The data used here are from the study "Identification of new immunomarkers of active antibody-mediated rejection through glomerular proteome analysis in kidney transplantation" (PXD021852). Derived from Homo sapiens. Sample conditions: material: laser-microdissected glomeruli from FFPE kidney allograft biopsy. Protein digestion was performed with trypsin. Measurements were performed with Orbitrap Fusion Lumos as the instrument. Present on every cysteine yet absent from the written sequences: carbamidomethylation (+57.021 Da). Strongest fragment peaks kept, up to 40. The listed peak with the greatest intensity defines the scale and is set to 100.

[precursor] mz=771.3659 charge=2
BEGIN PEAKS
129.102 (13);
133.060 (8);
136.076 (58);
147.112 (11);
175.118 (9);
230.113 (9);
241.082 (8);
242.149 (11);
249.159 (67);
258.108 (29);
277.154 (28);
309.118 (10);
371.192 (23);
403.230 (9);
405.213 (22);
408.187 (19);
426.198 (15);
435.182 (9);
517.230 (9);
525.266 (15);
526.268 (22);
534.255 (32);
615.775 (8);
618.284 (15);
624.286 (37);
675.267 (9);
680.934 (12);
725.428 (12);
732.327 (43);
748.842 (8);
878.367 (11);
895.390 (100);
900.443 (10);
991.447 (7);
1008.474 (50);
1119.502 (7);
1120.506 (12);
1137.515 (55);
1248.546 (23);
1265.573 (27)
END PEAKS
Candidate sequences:
  YLQEIYNS(+27.99)NNQK (prob. 0.85)
Molecular formula: C67H100N18O24; Theoretical neutral mass: 1540.7158 Da; Backbone bonds with an ion: 7 of 11; Protein: Fibrinogen gamma chain (FGG, P02679); Location: 135-146; Species: Homo sapiens; Order not fixed by the main ion series: Y1-L2, S8-Q11
Fragment ions:
ion	m/z
y1	147.112
y5	618.284
y6	732.327
y7	895.390
y8	1008.474
y9	1137.515
y10	1265.573
b2	277.154
b3	405.213
b4	534.255
y1-18	129.102
y7-17	878.367
y8-17	991.447
y9-18	1119.502
y10-17	1248.546
y10-18^2	624.286
b4-17	517.230
a2	249.159
int. QE-28	230.113
int. LQ	242.149
int. QE	258.108
int. LQE	371.192
Imm-Y	136.076